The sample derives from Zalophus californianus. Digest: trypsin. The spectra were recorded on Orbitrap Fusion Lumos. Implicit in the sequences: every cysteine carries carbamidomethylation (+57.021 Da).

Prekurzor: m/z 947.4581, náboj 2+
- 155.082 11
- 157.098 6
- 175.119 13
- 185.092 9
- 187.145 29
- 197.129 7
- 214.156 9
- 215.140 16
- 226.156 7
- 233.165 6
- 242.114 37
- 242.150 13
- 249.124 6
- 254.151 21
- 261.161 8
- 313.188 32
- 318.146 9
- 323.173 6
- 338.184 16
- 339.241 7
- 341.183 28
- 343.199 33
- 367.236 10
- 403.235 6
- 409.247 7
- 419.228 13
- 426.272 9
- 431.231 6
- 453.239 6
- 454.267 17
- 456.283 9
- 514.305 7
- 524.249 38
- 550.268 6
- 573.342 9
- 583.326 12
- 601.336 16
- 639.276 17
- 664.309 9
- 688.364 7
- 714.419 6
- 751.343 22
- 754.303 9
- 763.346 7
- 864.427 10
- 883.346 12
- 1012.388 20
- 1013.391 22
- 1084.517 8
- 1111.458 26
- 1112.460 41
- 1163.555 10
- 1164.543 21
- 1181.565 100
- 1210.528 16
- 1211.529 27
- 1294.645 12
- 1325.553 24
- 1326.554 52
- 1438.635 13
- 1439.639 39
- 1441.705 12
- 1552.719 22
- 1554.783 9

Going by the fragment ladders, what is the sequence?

The precursor appears at m/z 947.4581 with charge 2+; its neutral mass is 1892.902 Da.

From a start of water plus a proton (19.018), the y ions read from the C-terminal end:
y1 175.119: +156.101 = R
y2 338.184: +163.065 = Y
y? 524.249: +186.065 = a gap that fits W, or A + D, or E + G (order open)
y? 639.276: +115.027 = D
y? 754.303: +115.027 = D
y? 883.346: +129.043 = E
y? 1012.388: +129.042 = E
y? 1111.458: +99.070 = V
y? 1210.528: +99.070 = V
y? 1325.553: +115.025 = D
y? 1438.635: +113.082 = L/I
From the last y ion to the whole peptide (MH+): 455.27 = unidentified residues

b ions in order from the N-terminus, measured from a proton (1.007):
b2 215.140: +214.133 = a gap that fits L/I + T (order open)
b3 343.199: +128.059 = Q
b4 456.283: +113.084 = L/I

The steps fix [214.133 Da]QLLDVVEEDD[186.065 Da]YR, where a mass stands for residues that they leave open. Leu and Ile weigh the same, so both are written L.

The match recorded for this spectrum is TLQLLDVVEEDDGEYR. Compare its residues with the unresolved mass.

214.133: TL, 214.132 by calculation
186.065: GE, 186.064 by calculation
Calculated mass 1892.900 Da; observed 1892.902 Da.

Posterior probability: 0.99
Assignments: 524.249 (y4+); 343.199 (b3+); 187.145 (a2+); 1111.458 (y9+); 1325.553 (y11+); 1013.391 (y8+ M+1); 1012.388 (y8+); 639.276 (y5+); 1210.528 (y10+); 338.184 (y2+); 215.140 (b2+); 1438.635 (y12+); 175.119 (y1+); 883.346 (y7+); 456.283 (b4+); 754.303 (y6+); 197.129 (b2-H2O+)
Likely also present: SPGVIFIPGYISNMNGTK (2+), giving 185.092 (b2+); 242.114 (b3+); 341.183 (b4+); 419.228 (y4+); 454.267 (b5+); 550.268 (y5+); 601.336 (b6+); 664.309 (y6+); 714.419 (b7+); 751.343 (y7+); 864.427 (y8+); 1084.517 (y10+); 1181.565 (y11+); 1294.645 (y12+)